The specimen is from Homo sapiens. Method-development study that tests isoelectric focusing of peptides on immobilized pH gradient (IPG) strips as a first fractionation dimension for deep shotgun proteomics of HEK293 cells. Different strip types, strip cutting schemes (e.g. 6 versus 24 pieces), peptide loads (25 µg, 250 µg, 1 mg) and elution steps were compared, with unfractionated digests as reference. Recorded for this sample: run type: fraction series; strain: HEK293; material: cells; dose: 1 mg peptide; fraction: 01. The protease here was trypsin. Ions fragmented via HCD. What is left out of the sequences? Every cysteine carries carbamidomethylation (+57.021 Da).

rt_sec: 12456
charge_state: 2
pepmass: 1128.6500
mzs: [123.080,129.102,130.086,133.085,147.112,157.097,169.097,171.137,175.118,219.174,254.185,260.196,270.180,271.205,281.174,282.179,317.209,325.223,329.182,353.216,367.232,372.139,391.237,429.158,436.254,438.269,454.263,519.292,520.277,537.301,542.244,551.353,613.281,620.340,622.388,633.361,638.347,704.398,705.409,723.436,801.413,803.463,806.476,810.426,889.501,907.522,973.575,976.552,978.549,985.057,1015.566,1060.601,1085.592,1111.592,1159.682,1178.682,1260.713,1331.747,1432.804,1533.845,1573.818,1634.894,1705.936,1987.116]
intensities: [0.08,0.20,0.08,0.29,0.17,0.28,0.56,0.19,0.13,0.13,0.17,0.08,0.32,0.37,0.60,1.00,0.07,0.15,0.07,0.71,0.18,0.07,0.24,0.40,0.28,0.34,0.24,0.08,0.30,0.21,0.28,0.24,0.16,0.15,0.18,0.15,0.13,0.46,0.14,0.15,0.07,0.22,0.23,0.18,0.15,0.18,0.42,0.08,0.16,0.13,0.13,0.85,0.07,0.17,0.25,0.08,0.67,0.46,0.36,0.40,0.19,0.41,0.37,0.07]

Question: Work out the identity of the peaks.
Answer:
  147.112 y1 +K
  260.196 y2 +I
  391.237 y3 +M
  520.277 y4 +E
  633.361 y5 +L
  704.398 y6 +A
  803.463 y7 +V
  973.575 y9 +GL
  1060.601 y10 +S
  1159.682 y11 +V
  1260.713 y12 +T
  1331.747 y13 +A
  1432.804 y14 +T
  1533.845 y15 +T
  1634.894 y16 +T
  1705.936 y17 +A
  1987.116 y20 +PAI
  157.097 b1 +[Carbamyl]-I
  270.180 b2 +I
  367.232 b3 +P
  438.269 b4 +A
  551.353 b5 +I
  622.388 b6 +A
  723.436 b7 +T
  130.086 y1-NH3
  985.057 y20-H2O(2+)
  806.476 b8-H2O
  907.522 b9-H2O
  978.549 b10-H2O
  1178.682 b12-H2O
  129.102 a1
  169.097 internal-PA
  282.179 internal-IPA
  353.216 internal-PAIA
  454.263 internal-PAIAT

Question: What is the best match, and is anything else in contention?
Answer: [Carbamyl]-IIPAIATTTATVSGLVALEMIK (0.90)

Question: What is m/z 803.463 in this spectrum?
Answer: m/z 803.463 is assigned as y7, that is, the last 7 residues (VALEMIK), charge 1+.